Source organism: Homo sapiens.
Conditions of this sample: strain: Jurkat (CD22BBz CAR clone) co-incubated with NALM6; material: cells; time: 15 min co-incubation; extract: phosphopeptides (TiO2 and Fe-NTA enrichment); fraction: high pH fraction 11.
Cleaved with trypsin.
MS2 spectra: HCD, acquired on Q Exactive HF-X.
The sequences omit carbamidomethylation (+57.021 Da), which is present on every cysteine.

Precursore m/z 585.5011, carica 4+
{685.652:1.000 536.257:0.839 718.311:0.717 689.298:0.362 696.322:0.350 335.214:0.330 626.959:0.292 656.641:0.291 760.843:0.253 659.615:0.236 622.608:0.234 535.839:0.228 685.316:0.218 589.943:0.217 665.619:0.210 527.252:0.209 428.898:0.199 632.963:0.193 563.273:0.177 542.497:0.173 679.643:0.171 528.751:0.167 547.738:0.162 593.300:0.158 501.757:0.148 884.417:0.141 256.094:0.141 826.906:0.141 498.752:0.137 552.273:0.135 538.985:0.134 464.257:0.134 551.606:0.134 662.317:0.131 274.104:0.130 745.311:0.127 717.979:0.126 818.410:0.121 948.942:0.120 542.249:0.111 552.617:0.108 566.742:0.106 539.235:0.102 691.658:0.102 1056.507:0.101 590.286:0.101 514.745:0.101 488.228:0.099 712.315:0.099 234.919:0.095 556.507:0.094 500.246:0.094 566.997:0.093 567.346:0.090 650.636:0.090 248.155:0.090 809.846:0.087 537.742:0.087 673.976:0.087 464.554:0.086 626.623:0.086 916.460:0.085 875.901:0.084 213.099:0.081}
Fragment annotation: 335.214 y3 +GPR(+6.02); 464.257 y4 +E; 593.300 y5 +E; 547.738 y9 2+; 745.311 y12 2+ +HEE; 875.901 y14 2+ +K(+4.03)E; 622.608 y15 3+ +D; 665.619 y16 3+ +E; 689.298 y17 3+ +A; 718.311 y18 3+ +S; 538.985 y18 4+; 274.104 b3 +GES; 662.317 y6-H3PO4; 498.752 y9-H3PO4 2+; 563.273 y10-H3PO4 2+; 696.322 y12-H3PO4 2+; 760.843 y13-H3PO4 2+; 826.906 y14-H3PO4 2+; 884.417 y15-H3PO4 2+; 948.942 y16-H3PO4 2+; 256.094 b3-H2O; 539.235 y18 4+ isotope
Call: GESAEDK(+4.03)EHEEGR(+6.02)DS(+79.97)EEGPR(+6.02)
Confidence: near certain
PTMs: a SILAC label on K7, a heavy SILAC label on R13, phosphorylation on S15 and a heavy SILAC label on R20
Precursor error: +2.8 ppm
Share of listed intensity explained: 38%
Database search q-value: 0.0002
From protein: Hepatoma-derived growth factor-related protein 2 (HDGFL2, Q7Z4V5)
Organism: Homo sapiens
Residues the ladder does not order: G1-E2, K7-E8, H9-E11, G12-S15, G18-R20